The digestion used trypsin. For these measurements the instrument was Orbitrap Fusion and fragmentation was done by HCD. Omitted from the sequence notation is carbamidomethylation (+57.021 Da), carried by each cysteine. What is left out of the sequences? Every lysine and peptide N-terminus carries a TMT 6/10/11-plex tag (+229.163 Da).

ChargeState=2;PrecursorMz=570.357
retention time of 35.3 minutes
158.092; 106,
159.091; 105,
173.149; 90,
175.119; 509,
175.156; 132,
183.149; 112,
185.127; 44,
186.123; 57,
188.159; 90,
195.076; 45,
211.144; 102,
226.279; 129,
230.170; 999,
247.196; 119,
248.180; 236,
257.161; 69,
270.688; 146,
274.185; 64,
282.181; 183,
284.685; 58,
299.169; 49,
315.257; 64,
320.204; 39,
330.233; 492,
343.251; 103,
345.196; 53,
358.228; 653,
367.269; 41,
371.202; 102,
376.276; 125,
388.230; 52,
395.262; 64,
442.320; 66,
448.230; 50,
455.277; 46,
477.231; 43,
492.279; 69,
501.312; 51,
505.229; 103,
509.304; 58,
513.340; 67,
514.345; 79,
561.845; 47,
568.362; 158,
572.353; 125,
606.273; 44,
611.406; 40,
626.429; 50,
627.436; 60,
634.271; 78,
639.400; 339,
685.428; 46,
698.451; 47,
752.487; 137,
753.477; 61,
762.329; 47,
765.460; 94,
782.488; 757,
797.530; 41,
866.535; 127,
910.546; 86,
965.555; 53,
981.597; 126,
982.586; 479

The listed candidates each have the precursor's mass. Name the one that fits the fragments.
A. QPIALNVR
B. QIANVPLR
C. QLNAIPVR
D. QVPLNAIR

A, sequence QPIALNVR.

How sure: very high
Annotated peaks: y1-17 (158.092), y1 (175.119), internal PI-28 (183.149), internal IA (185.127), internal PI (211.144), tag ion (230.170), y2-17 (257.161), y2 (274.185), internal PIA (282.181), internal ALN (299.169), a1 (330.233), b1 (358.228), y3-17 (371.202), y3 (388.230), internal PIAL (395.262), b2 (455.277), y4 (501.312), internal PIALN (509.304), precursor-17(2+) (561.845), b3 (568.362), y5 (572.353), a4 (611.406), b4 (639.400), y6 (685.428), b5 (752.487), y7-17 (765.460), y7 (782.488), b6 (866.535)